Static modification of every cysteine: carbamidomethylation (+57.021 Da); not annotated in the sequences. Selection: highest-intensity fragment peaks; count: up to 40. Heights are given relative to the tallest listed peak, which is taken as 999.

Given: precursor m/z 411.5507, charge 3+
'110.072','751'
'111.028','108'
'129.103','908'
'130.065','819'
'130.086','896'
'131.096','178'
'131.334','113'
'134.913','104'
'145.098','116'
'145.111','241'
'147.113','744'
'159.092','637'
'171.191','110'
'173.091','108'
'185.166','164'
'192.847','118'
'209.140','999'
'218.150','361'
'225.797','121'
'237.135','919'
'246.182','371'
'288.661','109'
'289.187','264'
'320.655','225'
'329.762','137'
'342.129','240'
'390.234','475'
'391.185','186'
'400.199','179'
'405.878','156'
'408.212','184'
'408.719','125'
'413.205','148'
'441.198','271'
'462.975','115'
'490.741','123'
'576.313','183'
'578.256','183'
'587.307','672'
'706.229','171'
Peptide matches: {"KRDEQWTAAK": "confident"}
Theoretical neutral mass: 1231.6309 Da
Precursor error: -0.5 ppm
Share of listed intensity explained: 40%
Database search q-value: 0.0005
Neutral mass: 1231.630 Da
Fragment annotation: 147.11 y1, 218.15 y2, 289.19 y3, 145.10 y3²⁺, 390.23 y4, 576.31 y5, 288.66 y5²⁺, 129.10 y1-H2O, 130.09 y1-NH3, 320.66 b5-NH3²⁺, 413.21 b6-H2O²⁺, 405.88 precursor-NH3³⁺, 159.09 imm. W

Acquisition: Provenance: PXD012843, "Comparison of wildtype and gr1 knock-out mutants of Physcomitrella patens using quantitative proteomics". The biological source of the sample is Physcomitrium patens. Conditions of this sample: material: protonema; treatment: high light; time: 1 h; mixed genotypes: wild type background (plastid roGFP2 sensor line) and gr1 knockout. Digestion: trypsin. Fragmentation: HCD; instrument: Q Exactive.